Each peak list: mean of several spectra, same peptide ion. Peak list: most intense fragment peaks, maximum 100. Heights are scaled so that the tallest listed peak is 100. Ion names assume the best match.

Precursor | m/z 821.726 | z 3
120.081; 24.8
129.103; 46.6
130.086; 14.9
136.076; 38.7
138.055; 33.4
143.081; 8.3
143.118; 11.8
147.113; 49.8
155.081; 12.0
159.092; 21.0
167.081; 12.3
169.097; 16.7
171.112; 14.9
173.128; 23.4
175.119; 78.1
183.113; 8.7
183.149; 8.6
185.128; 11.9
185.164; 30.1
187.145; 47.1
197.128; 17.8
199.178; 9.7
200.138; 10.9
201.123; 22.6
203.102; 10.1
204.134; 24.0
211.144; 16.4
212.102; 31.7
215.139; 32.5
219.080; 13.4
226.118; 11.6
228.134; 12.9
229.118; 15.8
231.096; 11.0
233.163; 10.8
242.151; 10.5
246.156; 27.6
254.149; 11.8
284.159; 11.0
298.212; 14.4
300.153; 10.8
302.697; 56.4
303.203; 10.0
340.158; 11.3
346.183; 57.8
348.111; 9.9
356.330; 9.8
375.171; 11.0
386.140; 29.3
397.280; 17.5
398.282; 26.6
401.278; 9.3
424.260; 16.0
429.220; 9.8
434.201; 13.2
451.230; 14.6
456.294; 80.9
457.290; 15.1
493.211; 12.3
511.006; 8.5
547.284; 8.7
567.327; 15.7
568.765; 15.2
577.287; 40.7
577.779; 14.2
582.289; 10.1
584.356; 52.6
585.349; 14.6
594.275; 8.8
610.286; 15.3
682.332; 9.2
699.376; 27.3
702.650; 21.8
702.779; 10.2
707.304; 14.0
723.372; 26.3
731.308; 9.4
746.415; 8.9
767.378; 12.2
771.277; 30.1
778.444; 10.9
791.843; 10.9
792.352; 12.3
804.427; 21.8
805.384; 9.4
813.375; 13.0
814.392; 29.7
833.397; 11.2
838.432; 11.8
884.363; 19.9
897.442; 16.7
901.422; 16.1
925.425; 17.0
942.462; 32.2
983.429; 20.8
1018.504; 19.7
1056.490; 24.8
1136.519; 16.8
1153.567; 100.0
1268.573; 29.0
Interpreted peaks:
175.119: y1
456.294: y4
584.356: y5
699.376: y6
814.392: y7
942.462: y8
1056.490: y9
1153.567: y10
577.287: y10^2
1268.573: y11
219.080: b2
771.277: b6
884.363: b7
983.429: b8
567.327: y5-17
284.159: y5-17^2
925.425: y8-17
1136.519: y10-17
568.765: y10-17^2
838.432: y15-17^2
155.081: b2-64
1018.504: b9-64
340.158: int PNQ
375.171: int NM[+15.9949]L
136.076: Y immonium
457.290: y4 M+1
577.779: y10^2 M+1
Call: AM[+15.9949]YQNM[+15.9949]LVVIDPNQDDQPALR (confidence 0.99)
Chemical formula: C104H167N29O36S2 | Theoretical neutral mass: 2462.1570 Da | Share of listed intensity explained: 38% | Residues the ladder does not order: A1-M2, Y3-M6, V9-I10, P18-L20

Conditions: The sample under study is from Escherichia coli. Precursor fragmentation: HCD.